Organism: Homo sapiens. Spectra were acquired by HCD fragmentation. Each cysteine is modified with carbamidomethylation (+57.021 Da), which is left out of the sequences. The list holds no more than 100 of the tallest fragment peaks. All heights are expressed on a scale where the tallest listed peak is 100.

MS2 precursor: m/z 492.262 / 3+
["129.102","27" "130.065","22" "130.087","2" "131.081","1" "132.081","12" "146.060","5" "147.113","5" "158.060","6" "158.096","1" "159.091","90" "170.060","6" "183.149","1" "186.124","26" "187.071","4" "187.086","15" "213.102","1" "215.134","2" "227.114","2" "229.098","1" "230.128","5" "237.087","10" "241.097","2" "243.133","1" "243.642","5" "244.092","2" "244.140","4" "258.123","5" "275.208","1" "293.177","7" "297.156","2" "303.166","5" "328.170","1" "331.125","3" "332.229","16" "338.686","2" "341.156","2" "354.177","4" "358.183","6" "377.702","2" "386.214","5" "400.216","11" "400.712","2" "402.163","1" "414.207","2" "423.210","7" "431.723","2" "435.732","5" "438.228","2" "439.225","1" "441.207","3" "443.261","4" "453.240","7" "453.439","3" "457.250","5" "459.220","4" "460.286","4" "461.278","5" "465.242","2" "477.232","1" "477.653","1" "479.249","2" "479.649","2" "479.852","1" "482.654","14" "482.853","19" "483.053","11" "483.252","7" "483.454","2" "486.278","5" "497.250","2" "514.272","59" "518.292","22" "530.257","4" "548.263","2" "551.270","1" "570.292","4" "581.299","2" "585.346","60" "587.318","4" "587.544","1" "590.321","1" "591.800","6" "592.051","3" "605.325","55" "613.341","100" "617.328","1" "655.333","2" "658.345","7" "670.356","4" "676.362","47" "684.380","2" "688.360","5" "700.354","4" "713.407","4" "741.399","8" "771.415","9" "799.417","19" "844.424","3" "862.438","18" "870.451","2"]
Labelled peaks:
* 147.113 = y1 +K
* 275.208 = y2 +K
* 332.229 = y3 +G
* 518.292 = y5 +GE
* 605.325 = y6 +S
* 303.166 = y6++
* 676.362 = y7 +A
* 338.686 = y7++
* 862.438 = y8 +W
* 431.723 = y8++
* 244.140 = b2 +SR
* 358.183 = b3 +N
* 457.250 = b4 +V
* 514.272 = b5 +G
* 613.341 = b6 +V
* 799.417 = b7 +W
* 400.216 = b7++
* 870.451 = b8 +A
* 435.732 = b8++
* 479.249 = b9++ +S
* 129.102 = y1-H2O
* 130.087 = y1-NH3
* 443.261 = y4-H2O
* 587.318 = y6-H2O
* 658.345 = y7-H2O
* 844.424 = y8-H2O
* 423.210 = y8-NH3++
* 227.114 = b2-NH3
* 341.156 = b3-NH3
* 497.250 = b5-NH3
* 486.278 = a5
* 585.346 = a6
* 186.124 = internal GK
* 187.071 = internal GE
* 230.128 = internal WA-CO
* 244.092 = internal GEG
* 258.123 = internal WA
* 331.125 = internal SGEG
* 159.091 = immonium W
Top hit: SRNVGVWASGEGKK
Estimated confidence: 99%
Formula: C63H103N21O20
Explained intensity: 70%
Observed mass: 1473.764 Da